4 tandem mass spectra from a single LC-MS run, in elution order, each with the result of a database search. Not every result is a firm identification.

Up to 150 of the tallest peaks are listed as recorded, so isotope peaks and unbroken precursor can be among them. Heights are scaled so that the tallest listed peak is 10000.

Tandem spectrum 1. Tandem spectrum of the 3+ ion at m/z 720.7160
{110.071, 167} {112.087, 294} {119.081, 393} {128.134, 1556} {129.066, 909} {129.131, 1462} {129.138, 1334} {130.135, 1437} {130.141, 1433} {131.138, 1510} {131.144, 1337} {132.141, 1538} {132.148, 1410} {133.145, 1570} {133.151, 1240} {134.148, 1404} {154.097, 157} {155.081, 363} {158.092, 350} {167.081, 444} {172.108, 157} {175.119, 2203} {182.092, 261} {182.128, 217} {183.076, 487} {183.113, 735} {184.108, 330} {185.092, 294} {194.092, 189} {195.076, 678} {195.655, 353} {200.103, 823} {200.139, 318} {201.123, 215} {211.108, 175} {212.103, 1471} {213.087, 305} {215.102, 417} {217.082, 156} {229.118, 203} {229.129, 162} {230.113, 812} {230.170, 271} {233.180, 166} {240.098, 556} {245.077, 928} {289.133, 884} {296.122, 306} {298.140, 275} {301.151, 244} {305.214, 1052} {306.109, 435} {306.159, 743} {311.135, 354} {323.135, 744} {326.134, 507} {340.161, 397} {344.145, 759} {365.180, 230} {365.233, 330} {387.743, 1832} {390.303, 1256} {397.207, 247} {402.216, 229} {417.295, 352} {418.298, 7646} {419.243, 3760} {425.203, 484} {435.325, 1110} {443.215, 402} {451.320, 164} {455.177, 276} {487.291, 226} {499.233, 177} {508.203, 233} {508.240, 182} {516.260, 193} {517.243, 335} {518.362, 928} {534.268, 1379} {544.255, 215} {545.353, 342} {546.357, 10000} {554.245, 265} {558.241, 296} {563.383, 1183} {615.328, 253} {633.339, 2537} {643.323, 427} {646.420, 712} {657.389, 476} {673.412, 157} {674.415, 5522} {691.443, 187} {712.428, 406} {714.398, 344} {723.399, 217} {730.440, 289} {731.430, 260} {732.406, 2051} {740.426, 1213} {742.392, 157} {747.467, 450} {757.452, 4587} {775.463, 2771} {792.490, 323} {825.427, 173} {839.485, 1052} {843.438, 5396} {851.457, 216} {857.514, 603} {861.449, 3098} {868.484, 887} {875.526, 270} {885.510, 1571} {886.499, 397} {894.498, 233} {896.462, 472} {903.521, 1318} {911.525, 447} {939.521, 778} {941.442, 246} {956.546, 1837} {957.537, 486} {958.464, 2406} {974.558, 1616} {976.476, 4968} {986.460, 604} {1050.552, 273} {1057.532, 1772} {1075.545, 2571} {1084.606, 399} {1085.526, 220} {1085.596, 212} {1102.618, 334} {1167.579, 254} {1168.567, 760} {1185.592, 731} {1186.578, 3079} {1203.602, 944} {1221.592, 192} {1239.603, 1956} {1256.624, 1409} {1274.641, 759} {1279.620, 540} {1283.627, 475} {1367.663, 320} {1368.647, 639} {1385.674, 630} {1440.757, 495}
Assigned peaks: [(175.12, "y1"), (306.16, "y2"), (419.24, "y3"), (534.27, "y4"), (633.34, "y5"), (732.41, "y6"), (861.45, "y7"), (976.48, "y8"), (1075.55, "y9"), (1203.60, "y10"), (1274.64, "y11"), (1385.67, "y12"), (418.30, "b1"), (546.36, "b2"), (674.42, "b3"), (775.46, "b4"), (886.50, "b5"), (957.54, "b6"), (1085.60, "b7"), (158.09, "y1-NH3"), (289.13, "y2-NH3"), (402.22, "y3-NH3"), (516.26, "y4-H2O"), (517.24, "y4-NH3"), (615.33, "y5-H2O"), (714.40, "y6-H2O"), (843.44, "y7-H2O"), (958.46, "y8-H2O"), (1057.53, "y9-H2O"), (1185.59, "y10-H2O"), (1186.58, "y10-NH3"), (1256.62, "y11-H2O"), (1367.66, "y12-H2O"), (1368.65, "y12-NH3"), (657.39, "b3-NH3"), (757.45, "b4-H2O"), (868.48, "b5-H2O"), (939.52, "b6-H2O"), (390.30, "a1"), (518.36, "a2"), (646.42, "a3"), (747.47, "a4"), (155.08, "internal-Q[Ammonia-loss]A-CO"), (172.11, "internal-AQ-CO"), (183.08, "internal-Q[Ammonia-loss]A"), (185.09, "internal-TQ[Ammonia-loss]-CO"), (195.08, "internal-TQ[Ammonia-loss]-H2O"), (200.10, "internal-AQ"), (201.12, "internal-EV-CO"), (211.11, "internal-EV-H2O"), (212.10, "internal-QT-H2O"), (213.09, "internal-TQ[Ammonia-loss]"), (215.10, "internal-VD"), (217.08, "internal-DE-CO"), (229.12, "internal-EV"), (230.11, "internal-QT"), (245.08, "internal-DE"), (311.14, "internal-Q[Ammonia-loss]AQ"), (326.13, "internal-VDE-H2O"), (344.15, "internal-VDE"), (443.22, "internal-VDEV"), (112.09, "R-NH3 immonium"), (305.21, "cleaved tag"), (128.13, "reporter"), (129.13, "reporter"), (129.14, "reporter"), (130.14, "reporter"), (130.14, "reporter"), (131.14, "reporter"), (131.14, "reporter"), (132.14, "reporter"), (132.15, "reporter"), (133.15, "reporter"), (133.15, "reporter"), (134.15, "reporter")]
Shortlist:
- [TMTpro]-LQQTQ[Ammonia-loss]AQVDEVVDIMR, probability 0.40
- [TMTpro]-LQQTQAQ[Ammonia-loss]VDEVVDIMR, probability 0.35
Too few site-determining ions to place the modification firmly.

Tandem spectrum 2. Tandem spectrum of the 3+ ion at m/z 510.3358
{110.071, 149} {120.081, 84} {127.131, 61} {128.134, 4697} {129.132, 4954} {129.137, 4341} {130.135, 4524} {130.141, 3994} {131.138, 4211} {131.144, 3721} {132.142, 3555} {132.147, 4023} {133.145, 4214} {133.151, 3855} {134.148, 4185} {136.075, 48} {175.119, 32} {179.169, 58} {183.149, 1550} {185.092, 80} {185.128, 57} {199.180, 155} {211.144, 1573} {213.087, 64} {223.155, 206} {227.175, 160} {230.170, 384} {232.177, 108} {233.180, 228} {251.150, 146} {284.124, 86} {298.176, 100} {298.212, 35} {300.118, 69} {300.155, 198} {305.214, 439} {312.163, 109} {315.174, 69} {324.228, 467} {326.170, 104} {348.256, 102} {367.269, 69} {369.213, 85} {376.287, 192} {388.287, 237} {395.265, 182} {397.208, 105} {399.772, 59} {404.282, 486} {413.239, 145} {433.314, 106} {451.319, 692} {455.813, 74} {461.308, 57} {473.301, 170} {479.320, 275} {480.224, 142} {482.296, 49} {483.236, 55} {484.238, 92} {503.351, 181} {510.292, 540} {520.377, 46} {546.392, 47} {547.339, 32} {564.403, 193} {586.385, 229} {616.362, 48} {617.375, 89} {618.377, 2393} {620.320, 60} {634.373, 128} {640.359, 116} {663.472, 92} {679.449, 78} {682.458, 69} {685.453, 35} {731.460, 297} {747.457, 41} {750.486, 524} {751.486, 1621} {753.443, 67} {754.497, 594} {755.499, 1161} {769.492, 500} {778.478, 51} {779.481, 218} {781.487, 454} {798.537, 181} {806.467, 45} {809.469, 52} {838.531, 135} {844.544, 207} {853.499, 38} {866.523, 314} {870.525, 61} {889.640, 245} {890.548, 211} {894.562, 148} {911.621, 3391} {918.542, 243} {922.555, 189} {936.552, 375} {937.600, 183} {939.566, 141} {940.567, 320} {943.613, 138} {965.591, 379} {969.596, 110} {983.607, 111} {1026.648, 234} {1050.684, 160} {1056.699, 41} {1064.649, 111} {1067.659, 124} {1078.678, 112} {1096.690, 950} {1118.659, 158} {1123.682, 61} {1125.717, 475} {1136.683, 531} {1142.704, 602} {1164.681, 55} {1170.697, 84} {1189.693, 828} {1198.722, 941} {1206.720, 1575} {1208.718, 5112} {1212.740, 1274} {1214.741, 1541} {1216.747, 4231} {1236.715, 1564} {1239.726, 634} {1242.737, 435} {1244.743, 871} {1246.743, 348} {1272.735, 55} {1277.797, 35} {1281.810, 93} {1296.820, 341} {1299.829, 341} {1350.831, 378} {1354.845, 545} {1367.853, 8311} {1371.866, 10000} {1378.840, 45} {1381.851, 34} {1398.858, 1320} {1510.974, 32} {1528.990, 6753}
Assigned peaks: -
Shortlist: no confident match

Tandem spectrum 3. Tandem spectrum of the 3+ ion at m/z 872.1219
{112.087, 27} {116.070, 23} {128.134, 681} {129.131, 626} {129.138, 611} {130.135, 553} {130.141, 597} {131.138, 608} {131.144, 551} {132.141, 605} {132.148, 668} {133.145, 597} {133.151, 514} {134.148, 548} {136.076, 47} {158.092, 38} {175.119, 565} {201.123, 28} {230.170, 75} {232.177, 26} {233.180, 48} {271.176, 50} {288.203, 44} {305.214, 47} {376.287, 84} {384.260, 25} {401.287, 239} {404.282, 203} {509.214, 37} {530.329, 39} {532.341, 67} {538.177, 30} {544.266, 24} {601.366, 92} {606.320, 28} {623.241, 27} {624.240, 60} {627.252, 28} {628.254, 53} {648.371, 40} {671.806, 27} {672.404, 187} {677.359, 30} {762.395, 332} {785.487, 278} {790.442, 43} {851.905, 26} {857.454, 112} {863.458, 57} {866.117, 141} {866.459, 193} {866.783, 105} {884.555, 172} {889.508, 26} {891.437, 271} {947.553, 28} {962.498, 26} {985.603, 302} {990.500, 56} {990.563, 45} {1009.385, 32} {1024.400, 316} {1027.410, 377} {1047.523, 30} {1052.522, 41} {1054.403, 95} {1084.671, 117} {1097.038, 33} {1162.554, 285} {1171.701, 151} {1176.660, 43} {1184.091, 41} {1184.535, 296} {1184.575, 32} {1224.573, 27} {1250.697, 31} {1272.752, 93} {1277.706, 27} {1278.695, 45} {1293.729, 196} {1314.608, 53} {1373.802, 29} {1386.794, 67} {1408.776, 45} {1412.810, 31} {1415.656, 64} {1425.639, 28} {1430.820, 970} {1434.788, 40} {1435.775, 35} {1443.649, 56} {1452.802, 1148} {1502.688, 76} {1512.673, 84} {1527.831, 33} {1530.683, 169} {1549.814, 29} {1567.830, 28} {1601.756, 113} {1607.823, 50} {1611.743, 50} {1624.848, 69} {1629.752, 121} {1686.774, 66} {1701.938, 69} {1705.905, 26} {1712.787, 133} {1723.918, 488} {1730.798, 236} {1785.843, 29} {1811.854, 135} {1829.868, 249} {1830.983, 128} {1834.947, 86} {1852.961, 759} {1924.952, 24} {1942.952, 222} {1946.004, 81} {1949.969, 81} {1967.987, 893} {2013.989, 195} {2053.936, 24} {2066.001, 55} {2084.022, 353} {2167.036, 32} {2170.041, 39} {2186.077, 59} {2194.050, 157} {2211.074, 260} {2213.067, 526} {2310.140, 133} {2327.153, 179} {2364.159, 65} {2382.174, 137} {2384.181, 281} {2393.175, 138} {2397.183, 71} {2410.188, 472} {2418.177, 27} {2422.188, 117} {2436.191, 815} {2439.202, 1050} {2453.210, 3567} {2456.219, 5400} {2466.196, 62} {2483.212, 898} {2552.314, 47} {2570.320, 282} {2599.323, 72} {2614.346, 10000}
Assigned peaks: [(175.12, "y1"), (288.20, "y2"), (401.29, "y3"), (530.33, "y4"), (601.37, "y5"), (672.40, "y6"), (785.49, "y7"), (884.56, "y8"), (985.60, "y9"), (1084.67, "y10"), (1171.70, "y11"), (1272.75, "y12"), (1373.80, "y13"), (1430.82, "y14"), (1567.83, "y15"), (1624.85, "y16"), (1723.92, "y17"), (1852.96, "y18"), (1967.99, "y19"), (2211.07, "y21"), (404.28, "b1"), (532.34, "b2"), (762.40, "b4"), (891.44, "b5"), (990.50, "b6"), (1047.52, "b7"), (1184.54, "b8"), (1443.65, "b11"), (1530.68, "b12"), (1629.75, "b13"), (1730.80, "b14"), (1829.87, "b15"), (1942.95, "b16"), (2013.99, "b17"), (2327.15, "b20"), (158.09, "y1-NH3"), (271.18, "y2-NH3"), (384.26, "y3-NH3"), (1412.81, "y14-H2O"), (1549.81, "y15-H2O"), (1607.82, "y16-NH3"), (1705.91, "y17-H2O"), (1834.95, "y18-H2O"), (1949.97, "y19-H2O"), (2066.00, "y20-NH3"), (2194.05, "y21-NH3"), (1097.04, "y21-H2O++"), (1425.64, "b11-H2O"), (1512.67, "b12-H2O"), (1611.74, "b13-H2O"), (1712.79, "b14-H2O"), (1811.85, "b15-H2O"), (1924.95, "b16-H2O"), (2310.14, "b20-NH3"), (376.29, "a1"), (1415.66, "a11"), (1502.69, "a12"), (1601.76, "a13"), (866.12, "parent-H2O+++"), (2614.35, "parent"), (112.09, "R-NH3 immonium"), (305.21, "cleaved tag"), (128.13, "reporter"), (129.13, "reporter"), (129.14, "reporter"), (130.14, "reporter"), (130.14, "reporter"), (131.14, "reporter"), (131.14, "reporter"), (132.14, "reporter"), (132.15, "reporter"), (133.15, "reporter"), (133.15, "reporter"), (134.15, "reporter"), (866.46, "parent-H2O+++ iso1")]
Shortlist:
- [TMTpro]-VQDDEVGDGTTSVTVLAAELLR and a sodium ion in place of a proton (+21.982 Da), position not fixed by the fragments, probability 0.90
Protein: T-complex protein 1 subunit beta (Cct2, Q5XIM9); Residues: 90-111

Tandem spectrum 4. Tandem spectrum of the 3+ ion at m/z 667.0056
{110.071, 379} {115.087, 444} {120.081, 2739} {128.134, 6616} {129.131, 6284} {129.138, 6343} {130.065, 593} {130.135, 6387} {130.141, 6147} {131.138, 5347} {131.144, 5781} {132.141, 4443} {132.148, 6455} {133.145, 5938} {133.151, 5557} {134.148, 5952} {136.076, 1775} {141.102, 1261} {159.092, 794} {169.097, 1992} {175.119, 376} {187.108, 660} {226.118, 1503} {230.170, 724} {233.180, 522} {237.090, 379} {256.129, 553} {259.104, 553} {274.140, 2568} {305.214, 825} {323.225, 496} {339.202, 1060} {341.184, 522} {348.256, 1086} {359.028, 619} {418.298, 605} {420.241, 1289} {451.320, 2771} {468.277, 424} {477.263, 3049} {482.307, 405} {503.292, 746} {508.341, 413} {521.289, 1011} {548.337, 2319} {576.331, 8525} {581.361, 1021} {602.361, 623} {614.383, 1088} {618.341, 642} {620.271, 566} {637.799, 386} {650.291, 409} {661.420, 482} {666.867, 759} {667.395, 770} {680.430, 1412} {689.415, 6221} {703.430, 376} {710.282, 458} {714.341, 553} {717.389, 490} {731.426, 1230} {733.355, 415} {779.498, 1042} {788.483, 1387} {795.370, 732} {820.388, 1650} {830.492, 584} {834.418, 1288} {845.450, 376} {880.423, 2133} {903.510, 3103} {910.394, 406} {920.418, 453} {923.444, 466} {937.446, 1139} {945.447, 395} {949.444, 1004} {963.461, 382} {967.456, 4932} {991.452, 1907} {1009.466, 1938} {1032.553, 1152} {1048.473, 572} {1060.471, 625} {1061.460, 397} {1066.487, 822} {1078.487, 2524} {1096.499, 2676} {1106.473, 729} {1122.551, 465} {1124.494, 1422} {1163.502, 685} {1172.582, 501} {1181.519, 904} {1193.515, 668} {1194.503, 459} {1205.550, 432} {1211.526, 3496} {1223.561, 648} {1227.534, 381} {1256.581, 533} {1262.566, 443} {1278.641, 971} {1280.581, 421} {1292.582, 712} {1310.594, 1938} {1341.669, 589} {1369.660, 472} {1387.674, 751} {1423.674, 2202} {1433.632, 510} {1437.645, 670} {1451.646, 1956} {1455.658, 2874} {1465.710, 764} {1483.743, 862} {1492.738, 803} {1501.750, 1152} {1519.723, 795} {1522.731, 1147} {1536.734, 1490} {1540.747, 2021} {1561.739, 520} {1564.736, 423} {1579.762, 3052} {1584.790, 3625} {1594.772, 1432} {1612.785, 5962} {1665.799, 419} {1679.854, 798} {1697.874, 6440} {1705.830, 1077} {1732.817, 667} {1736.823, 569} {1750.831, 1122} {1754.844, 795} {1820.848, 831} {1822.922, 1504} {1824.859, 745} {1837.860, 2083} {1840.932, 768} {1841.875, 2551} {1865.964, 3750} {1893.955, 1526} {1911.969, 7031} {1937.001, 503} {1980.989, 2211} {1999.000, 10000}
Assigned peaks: -
Shortlist: none found

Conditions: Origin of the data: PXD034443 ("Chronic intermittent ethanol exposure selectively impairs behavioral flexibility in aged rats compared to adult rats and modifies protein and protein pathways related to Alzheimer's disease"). The sample was prepared from Rattus norvegicus. Sample details: material: hippocampus; time: aged (70 weeks old at start); tmt mix: ethanol gavage and water gavage rats; fraction: 19. The peptides come from proteins digested with trypsin. Run on Q Exactive HF.